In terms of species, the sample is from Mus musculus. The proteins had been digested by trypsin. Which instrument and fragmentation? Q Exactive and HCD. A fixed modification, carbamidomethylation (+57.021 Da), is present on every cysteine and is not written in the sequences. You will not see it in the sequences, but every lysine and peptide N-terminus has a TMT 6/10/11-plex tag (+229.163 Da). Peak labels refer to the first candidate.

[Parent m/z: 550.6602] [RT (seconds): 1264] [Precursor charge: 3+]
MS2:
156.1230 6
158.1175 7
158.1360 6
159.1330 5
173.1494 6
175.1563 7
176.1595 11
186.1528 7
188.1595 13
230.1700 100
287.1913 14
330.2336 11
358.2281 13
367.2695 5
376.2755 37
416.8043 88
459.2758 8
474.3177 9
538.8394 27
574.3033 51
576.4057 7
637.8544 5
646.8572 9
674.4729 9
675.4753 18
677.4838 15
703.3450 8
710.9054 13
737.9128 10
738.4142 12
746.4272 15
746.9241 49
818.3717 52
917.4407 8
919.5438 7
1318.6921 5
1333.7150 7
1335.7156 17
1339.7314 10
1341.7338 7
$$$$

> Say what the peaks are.
intact tag: 230.1700
b_1: 287.1913
a_2: 330.2336
b_2: 358.2281
y_2^2+: 367.2695
y_1: 376.2755
y_3^2+: 416.8043
b_3: 459.2758
y_4^2+: 474.3177
y_5^2+: 538.8394
b_4: 574.3033
b_8^2+: 637.8544
b_5: 703.3450
b_6: 818.3717
b_7: 917.4407

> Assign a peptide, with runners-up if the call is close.
GATDEDVKK (99%)

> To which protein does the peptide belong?
DnaJ homolog subfamily B member 4 (Dnajb4, Q9D832), residues 14 to 22.

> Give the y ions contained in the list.
y1, y2, y3, y4 and y5.

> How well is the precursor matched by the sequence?
Calculation gives m/z 550.6608, hence an error of -1.0 ppm.

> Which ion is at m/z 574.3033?
The peak at m/z 574.3033 belongs to b_4, i.e. the first 4 residues (GATD), charge 1+.